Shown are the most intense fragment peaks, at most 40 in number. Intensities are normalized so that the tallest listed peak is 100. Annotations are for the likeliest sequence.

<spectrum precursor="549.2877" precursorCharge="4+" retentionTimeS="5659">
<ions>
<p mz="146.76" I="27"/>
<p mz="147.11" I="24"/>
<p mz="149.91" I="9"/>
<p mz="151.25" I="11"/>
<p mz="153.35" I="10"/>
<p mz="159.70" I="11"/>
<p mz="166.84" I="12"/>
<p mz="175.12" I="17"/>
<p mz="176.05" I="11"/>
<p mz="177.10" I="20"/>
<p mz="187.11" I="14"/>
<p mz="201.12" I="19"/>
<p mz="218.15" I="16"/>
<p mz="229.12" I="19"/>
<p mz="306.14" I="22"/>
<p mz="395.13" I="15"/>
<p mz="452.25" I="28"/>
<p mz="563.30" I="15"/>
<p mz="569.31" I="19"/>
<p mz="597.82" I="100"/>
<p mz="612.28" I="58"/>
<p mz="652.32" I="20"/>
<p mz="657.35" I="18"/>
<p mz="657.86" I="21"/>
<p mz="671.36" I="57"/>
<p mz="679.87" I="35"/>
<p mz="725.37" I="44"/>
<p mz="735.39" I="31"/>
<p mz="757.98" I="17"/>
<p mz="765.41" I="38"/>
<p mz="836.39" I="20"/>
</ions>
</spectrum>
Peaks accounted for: 147.11: y1+ | 218.15: y2+ | 452.25: y4+ | 612.28: y5+ | 725.37: y6+ | 569.31: b10++ | 597.82: b11++ | 671.36: b12++ | 735.39: b13++ | 201.12: y2-NH3+ | 836.39: y7-NH3+ | 306.14: internal-YAA
Top candidate: VC[+57.0215]SHIIRTVAGFQLC[+57.0215]YAAK - good, 90%
Formula: C97H156N28O26S2
Cleavages seen: 8 of 18
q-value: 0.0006
Neutral mass: 2193.122 Da
Order not shown by the fragments: V1-A10, Y16-A17

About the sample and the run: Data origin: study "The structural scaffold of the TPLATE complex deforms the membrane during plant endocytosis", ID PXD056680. Sample organism: Arabidopsis thaliana. The protein sample was treated with trypsin for digestion.